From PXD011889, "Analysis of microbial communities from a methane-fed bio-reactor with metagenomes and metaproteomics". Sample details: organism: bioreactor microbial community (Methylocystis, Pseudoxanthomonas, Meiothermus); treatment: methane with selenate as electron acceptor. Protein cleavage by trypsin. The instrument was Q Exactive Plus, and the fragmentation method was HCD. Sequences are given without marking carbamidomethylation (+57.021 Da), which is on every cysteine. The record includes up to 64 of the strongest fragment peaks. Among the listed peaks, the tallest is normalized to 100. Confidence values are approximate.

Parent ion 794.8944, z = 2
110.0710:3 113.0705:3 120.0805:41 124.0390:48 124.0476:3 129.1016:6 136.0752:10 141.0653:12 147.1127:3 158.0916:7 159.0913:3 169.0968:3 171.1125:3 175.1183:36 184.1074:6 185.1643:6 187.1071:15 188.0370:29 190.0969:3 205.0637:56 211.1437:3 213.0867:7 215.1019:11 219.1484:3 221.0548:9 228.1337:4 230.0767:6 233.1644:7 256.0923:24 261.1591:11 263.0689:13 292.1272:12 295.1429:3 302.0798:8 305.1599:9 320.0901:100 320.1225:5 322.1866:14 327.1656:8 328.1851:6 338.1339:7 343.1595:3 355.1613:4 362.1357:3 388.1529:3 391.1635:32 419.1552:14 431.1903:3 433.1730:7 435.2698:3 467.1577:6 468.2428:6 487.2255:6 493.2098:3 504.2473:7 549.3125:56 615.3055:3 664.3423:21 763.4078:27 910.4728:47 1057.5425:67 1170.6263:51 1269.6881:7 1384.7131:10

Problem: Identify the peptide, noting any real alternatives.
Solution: GM[Oxidation]DVLFFVDNIFR 0.99

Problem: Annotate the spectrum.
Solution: y1 175.1183, y2 322.1866, y3 435.2698, y4 549.3125, y5 664.3423, y6 763.4078, y7 910.4728, y8 1057.5425, y9 1170.6263, y10 1269.6881, y11 1384.7131, b2 205.0637, b3 320.0901, b4 419.1552, y1-NH3 158.0916, y2-NH3 305.1599, b2-CH4SO 141.0653, b3-CH4SO 256.0923, b3-H2O 302.0798, b4-CH4SO 355.1613, b5-CH4SO 468.2428, a4 391.1635, int. DV-CO 187.1071, int. DV 215.1019, int. NI 228.1337, int. DN 230.0767, int. LF-CO 233.1644, int. LF 261.1591, int. M[Oxidation]D 263.0689, int. FF 295.1429, int. DVL 328.1851, int. DNI 343.1595, int. M[Oxidation]DV 362.1357, Imm-F 120.0805

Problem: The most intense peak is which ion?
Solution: m/z 320.0901: b3, the first 3 residues (GMD), charge 1+.

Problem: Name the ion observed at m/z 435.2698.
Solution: The signal at m/z 435.2698 corresponds to y3, namely the last 3 residues (IFR), charge 1+.

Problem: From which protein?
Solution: ATP synthase subunit beta (atpD, A0A3G8M5E6, Methylocystis rosea), residues 245 to 257.